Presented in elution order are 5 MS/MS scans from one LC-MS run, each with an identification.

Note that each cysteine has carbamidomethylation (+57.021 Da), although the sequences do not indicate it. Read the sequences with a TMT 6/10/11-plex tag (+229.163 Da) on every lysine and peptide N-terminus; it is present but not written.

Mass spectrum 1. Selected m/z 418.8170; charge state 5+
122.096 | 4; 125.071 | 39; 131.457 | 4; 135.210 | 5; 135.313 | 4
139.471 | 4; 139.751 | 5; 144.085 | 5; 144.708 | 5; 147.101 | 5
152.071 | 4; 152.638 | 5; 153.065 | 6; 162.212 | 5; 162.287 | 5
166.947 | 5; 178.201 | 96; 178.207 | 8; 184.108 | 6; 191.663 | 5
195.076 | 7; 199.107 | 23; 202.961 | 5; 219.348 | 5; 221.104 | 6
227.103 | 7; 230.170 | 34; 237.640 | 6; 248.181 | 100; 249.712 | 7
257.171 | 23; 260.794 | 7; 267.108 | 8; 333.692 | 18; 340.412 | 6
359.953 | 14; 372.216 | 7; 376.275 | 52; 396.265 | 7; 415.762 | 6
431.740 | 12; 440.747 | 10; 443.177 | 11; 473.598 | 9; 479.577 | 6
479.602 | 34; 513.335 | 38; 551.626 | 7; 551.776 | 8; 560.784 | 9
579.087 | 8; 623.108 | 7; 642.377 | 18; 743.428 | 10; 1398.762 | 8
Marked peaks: y1 +K (376.275), y2 +H (513.335), y2²⁺ (257.171), y3 +E (642.377), y4 +T (743.428), y4²⁺ (372.216), y5²⁺ +H (440.747), y5-H2O²⁺ (431.740), internal PETD (443.177), intact tag (230.170)
What it could be:
1) NPPETDPTEHTEHK [90%]

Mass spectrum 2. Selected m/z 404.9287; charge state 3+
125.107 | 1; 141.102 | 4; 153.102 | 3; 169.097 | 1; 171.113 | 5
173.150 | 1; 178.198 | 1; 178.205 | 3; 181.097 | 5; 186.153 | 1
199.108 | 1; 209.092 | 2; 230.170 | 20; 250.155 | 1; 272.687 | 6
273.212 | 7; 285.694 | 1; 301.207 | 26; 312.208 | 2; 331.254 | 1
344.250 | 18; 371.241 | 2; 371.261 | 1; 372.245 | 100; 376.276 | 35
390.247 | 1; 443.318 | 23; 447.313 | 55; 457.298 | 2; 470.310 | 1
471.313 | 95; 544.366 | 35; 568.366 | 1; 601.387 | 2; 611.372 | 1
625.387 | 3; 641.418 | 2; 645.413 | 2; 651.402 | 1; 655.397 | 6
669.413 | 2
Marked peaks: y1 +K (376.276), y2 +A (447.313), y3 +P (544.366), y3²⁺ (272.687), y4 +T (645.413), b1 +A (301.207), b2 +A (372.245), b3 +V (471.313), b4 +P (568.366), b5 +T (669.413), b5-H2O (651.402), a1 (273.212), a2 (344.250), a3 (443.318), a5 (641.418), internal PA-CO (141.102), internal PA (169.097), internal AV (171.113), internal PT-H2O (181.097), internal PT (199.108), intact tag (230.170)
What it could be:
1) AAVPTPAK [99%]

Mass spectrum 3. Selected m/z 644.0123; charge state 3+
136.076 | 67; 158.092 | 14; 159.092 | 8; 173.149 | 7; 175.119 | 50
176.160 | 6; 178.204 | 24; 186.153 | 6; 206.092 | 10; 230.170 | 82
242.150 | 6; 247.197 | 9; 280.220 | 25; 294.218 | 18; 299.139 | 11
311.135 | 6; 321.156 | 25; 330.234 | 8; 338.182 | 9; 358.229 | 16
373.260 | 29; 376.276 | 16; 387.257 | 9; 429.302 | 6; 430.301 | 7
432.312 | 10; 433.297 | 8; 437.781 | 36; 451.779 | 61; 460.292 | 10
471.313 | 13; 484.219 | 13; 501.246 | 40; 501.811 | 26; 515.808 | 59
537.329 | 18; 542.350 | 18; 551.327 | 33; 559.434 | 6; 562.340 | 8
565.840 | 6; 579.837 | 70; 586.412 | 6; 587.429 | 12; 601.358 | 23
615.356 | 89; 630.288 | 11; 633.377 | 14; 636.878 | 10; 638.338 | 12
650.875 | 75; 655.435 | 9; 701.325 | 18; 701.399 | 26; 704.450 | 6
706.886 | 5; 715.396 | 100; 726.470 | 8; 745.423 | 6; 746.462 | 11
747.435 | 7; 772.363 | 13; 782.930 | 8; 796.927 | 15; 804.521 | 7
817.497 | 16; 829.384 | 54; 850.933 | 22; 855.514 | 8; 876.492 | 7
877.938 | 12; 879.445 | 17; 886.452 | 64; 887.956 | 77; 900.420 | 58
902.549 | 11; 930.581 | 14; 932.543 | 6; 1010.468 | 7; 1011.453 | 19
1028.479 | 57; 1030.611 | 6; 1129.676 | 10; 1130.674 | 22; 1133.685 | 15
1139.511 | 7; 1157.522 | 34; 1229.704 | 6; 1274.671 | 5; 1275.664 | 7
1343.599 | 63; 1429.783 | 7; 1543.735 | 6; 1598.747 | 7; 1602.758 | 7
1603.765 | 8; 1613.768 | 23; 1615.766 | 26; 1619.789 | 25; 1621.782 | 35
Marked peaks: y1 +R (175.119), y2 +Y (338.182), y3 +Y (501.246), y4 +E (630.288), y5 +A (701.325), y6 +A (772.363), y7 +G (829.384), y8 +A (900.420), y9 +Q (1028.479), y10 +E (1157.522), y11 +W (1343.599), b1 +K (587.429), b1²⁺ (294.218), b2²⁺ +W (387.257), b3 +E (902.549), b3²⁺ (451.779), b4 +Q (1030.611), b4²⁺ (515.808), b5²⁺ +A (551.327), b6²⁺ +G (579.837), b7 +A (1229.704), b7²⁺ (615.356), b8²⁺ +A (650.875), b9 +E (1429.783), b9²⁺ (715.396), b10²⁺ +Y (796.927), y1-NH3 (158.092), y2-NH3 (321.156), y3-NH3 (484.219), y9-H2O (1010.468), y9-NH3 (1011.453), y10-H2O (1139.511), b9-NH3²⁺ (706.886), a1 (559.434), precursor-NH3³⁺ (638.338), imm Y (136.076), imm W (159.092), intact tag (230.170)
What it could be:
1) KWEQAGAAEYYR [99%]

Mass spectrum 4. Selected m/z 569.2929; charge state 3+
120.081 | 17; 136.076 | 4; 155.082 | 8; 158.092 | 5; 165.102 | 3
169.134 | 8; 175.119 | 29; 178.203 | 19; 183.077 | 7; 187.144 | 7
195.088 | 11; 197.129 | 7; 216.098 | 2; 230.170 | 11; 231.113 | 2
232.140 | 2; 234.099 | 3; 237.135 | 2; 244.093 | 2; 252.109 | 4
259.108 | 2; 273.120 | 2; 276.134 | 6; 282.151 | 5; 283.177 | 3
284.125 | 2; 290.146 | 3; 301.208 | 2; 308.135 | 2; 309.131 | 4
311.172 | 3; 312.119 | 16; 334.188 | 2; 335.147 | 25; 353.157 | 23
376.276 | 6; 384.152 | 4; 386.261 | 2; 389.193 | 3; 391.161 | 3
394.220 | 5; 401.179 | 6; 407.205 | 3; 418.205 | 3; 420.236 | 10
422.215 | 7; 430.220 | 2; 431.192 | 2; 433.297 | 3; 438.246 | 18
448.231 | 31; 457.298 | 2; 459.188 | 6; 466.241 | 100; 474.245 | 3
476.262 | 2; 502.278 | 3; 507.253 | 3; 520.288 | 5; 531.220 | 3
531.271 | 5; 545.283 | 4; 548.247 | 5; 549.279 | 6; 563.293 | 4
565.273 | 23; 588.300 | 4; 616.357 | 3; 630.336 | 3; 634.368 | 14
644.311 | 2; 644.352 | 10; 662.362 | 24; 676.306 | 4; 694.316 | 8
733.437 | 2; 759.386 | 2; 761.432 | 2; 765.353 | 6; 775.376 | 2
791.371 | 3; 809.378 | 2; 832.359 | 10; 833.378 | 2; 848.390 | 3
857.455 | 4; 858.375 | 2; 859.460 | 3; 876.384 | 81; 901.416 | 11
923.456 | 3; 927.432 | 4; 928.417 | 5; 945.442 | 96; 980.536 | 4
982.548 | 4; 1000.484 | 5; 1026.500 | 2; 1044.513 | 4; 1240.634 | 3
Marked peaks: y1 +R (175.119), y5 (507.253), y6 +H (644.311), y7 +F (791.371), y8²⁺ +R (474.245), y10²⁺ +LD (588.300), b2 +WD (531.271), b4 +LD (759.386), y1-NH3 (158.092), precursor-H2O³⁺ (563.293), imm F (120.081), intact tag (230.170)
What it could be:
1) WDLDRFHGTSSR [90%]

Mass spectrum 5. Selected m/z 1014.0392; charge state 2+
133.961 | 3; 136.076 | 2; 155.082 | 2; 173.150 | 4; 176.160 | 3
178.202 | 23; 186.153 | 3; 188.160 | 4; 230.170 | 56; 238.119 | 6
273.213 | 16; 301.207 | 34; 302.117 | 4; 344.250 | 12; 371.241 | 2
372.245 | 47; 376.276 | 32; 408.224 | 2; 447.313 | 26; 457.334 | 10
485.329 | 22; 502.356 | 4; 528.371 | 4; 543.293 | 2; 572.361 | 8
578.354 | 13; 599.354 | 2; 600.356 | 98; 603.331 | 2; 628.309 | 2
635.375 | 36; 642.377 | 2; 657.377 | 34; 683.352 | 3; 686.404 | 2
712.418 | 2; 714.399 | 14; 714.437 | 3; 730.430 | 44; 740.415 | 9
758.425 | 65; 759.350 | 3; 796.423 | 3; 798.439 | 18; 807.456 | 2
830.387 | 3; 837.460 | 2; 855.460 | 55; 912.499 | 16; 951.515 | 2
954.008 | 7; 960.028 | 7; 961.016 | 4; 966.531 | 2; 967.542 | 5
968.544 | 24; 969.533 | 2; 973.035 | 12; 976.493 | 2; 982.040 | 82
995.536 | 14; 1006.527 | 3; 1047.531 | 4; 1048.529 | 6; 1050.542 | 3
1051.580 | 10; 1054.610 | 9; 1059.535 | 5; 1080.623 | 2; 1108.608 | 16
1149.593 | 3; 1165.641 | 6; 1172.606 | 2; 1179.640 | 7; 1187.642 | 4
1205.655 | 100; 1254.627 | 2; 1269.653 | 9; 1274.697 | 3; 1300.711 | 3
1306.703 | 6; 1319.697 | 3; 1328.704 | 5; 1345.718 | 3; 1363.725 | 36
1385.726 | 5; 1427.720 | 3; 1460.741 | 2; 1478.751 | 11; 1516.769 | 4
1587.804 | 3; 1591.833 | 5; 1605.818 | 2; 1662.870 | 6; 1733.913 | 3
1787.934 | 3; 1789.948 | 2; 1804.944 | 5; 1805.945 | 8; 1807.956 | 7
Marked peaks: y1 +K (376.276), y2 +A (447.313), y3 +M (578.354), y4 +G (635.375), y5 +Y (798.439), y6 +G (855.460), y7 +I (968.544), y10 +PGM[Oxidation] (1269.653), y12 +GT (1427.720), b1 +A (301.207), b2 +A (372.245), b3 +L (485.329), b4 +D (600.356), b5 +G (657.377), b6 +T (758.425), b8 +PG (912.499), b9 +M[Oxidation] (1059.535), y7-NH3 (951.515), y8-CH4SO (1051.580), y9-CH4SO (1108.608), y10-CH4SO (1205.655), y11-CH4SO (1306.703), y12-CH4SO (1363.725), y13-CH4SO (1478.751), y14-CH4SO (1591.833), y15-CH4SO (1662.870), b6-H2O (740.415), b7-H2O (837.460), b9-CH4SO (995.536), b11-CH4SO (1165.641), b12-CH4SO (1328.704), b13-CH4SO (1385.726), b14-CH4SO (1516.769), b15-CH4SO (1587.804), a1 (273.213), a2 (344.250), a3 (457.334), a4 (572.361), a6 (730.430), precursor-CH4SO²⁺ (982.040), internal PG (155.082), internal PGM[Oxidation] (302.117), imm Y (136.076), intact tag (230.170)
What it could be:
1) AALDGTPGM[Oxidation]IGYGMAK [99%]

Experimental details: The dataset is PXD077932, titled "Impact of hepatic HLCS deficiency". Sample source (organism): Mus musculus. The sample: run type: fraction series; material: liver; genotype: Hlcs floxed; time: 24 h fasted; tmt mix: eGFP-injected control and iCre-injected Hlcs liver knockout; fraction: 6. Cleaved with trypsin. Recorded with HCD fragmentation (instrument: Orbitrap Fusion Lumos).